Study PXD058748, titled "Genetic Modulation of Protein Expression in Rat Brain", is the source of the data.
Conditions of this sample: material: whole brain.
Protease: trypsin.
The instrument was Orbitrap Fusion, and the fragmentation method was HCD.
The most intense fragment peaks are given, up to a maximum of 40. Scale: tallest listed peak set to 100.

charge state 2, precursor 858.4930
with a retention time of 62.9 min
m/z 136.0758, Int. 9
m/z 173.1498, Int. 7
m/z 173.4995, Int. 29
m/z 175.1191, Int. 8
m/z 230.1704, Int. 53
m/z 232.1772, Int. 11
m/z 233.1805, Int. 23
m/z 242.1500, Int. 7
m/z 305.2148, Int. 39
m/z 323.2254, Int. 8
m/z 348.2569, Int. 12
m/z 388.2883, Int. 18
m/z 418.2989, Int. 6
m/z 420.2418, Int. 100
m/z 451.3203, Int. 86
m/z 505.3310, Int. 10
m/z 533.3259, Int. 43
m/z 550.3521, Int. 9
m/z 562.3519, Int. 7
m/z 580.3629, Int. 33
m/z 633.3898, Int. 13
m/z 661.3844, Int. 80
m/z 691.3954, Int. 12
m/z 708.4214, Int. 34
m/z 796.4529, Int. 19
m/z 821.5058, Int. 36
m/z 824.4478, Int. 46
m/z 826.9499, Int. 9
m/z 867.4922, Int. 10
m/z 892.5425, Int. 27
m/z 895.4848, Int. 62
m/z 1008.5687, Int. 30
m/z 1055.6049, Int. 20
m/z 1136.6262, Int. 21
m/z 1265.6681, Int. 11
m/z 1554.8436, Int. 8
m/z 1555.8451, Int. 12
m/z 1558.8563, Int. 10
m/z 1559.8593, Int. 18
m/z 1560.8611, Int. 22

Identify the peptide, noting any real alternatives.
[TMTpro]-DLQYALQEK[TMTpro] [99%]

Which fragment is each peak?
[(136.0758, "imm(Y)"), (242.1500, "internal LQ"), (305.2148, "tag ion"), (420.2418, "b1+"), (451.3203, "y1+"), (505.3310, "a2+"), (533.3259, "b2+"), (562.3519, "y2-H2O+"), (580.3629, "y2+"), (633.3898, "a3+"), (661.3844, "b3+"), (691.3954, "y3-NH3+"), (708.4214, "y3+"), (796.4529, "a4+"), (821.5058, "y4+"), (824.4478, "b4+"), (867.4922, "a5+"), (892.5425, "y5+"), (895.4848, "b5+"), (1008.5687, "b6+"), (1055.6049, "y6+"), (1136.6262, "b7+"), (1265.6681, "b8+")]

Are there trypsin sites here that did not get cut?
Count: 0.

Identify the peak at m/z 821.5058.
Assignment for m/z 821.5058: y4+, i.e. the last 4 residues (LQEK), charge 1+.